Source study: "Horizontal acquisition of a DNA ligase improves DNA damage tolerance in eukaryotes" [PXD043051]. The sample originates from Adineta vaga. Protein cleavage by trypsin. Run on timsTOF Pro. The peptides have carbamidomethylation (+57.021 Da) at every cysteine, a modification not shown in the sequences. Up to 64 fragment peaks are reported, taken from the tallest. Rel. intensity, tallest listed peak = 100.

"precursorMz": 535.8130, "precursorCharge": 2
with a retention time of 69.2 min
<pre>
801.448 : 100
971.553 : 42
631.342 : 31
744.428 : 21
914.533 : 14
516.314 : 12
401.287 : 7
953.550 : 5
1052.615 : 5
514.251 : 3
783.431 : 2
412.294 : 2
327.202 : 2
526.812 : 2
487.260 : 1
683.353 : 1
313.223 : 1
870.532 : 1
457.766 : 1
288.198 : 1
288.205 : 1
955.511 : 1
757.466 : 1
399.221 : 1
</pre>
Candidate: VGLGLDDIIR 99%
Formula: C47H83N13O15; Calculated monoisotopic mass: 1069.6132 Da; Mass error: -1.6 ppm; Share of listed intensity explained: 93%; Bond coverage: 8 of 9; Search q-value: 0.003; Measured neutral mass: 1069.611 Da; Residues whose order the peaks leave open: I9-R10
Assignments: [(288.205, "y2+"), (401.287, "y3+"), (516.314, "y4+"), (631.342, "y5+"), (744.428, "y6+"), (801.448, "y7+"), (914.533, "y8+"), (457.766, "y8++"), (971.553, "y9+"), (327.202, "b4+"), (783.431, "b8+"), (953.550, "y9-H2O+"), (526.812, "prec-H2O++"), (399.221, "internal-LGLD")]